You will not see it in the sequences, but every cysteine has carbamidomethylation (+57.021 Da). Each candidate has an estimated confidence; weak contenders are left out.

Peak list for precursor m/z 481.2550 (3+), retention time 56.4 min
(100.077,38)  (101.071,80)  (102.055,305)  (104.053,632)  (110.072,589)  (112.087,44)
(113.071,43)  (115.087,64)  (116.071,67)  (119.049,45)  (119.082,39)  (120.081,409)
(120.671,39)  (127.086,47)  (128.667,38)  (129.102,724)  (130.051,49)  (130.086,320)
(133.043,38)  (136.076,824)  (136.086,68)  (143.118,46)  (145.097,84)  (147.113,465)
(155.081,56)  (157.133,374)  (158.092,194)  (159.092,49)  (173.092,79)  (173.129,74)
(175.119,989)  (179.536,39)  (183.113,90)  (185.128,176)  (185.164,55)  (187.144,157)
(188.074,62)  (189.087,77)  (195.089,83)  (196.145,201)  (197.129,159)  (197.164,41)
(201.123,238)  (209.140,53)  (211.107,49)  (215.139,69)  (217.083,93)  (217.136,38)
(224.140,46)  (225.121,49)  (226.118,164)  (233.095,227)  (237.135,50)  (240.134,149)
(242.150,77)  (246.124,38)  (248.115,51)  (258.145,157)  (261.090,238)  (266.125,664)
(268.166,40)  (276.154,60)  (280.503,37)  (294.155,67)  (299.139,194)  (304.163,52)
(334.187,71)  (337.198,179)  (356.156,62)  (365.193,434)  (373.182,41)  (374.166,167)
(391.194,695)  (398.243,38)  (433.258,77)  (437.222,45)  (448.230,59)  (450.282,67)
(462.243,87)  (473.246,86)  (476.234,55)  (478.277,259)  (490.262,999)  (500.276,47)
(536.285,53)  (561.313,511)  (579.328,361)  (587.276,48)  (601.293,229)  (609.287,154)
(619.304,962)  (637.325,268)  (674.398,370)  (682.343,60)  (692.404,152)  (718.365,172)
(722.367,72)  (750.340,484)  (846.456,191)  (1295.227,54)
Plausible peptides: {"AGHVLTIMEVSER": "very high, 99%"}
Elemental formula: C61H104N18O20S
Calculated monoisotopic mass: 1440.7395 Da
Precursor mass error: +2.5 ppm
Bonds covered: 10 of 12
Precursor neutral mass: 1440.743 Da
Peak annotations: 490.262: y4+, 175.119: y1+, 619.304: y5+, 391.194: y3+, 266.125: b3+, 104.053: imm(M), 110.072: imm(H), 561.313: b6-H2O+, 750.340: y6+, 365.193: b4+, 674.398: b7-H2O+, 579.328: b6+, 102.055: imm(E), 478.277: b5+, 261.090: int. ME, 601.293: y5-H2O+, 233.095: int. ME-CO, 158.092: y1-NH3+, 337.198: a4+, 374.166: y3-NH3+, 197.129: int. LT-H2O, 187.144: int. LT-CO, 692.404: b7+, 217.083: int. SE, 473.246: int. IMEV, 195.089: int. GH, 101.071: a2+, 189.087: int. SE-CO, 215.139: int. LT, 294.155: int. GHV, 450.282: a5+, 209.140: int. HV-CO, 304.163: y2+, 248.115: b3-H2O+, 237.135: int. HV, 112.087: imm(R-NH3), 373.182: y3-H2O+

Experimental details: This one is from Homo sapiens. Conditions of this sample: strain: HUVEC (primary human umbilical vein endothelial cells); material: endothelial cells; treatment: interleukin 1-beta; extract: cytoplasmic fraction; method: Q Exactive, data-dependent acquisition, label-free. The peptides result from digestion with trypsin. Fragmentation technique: HCD.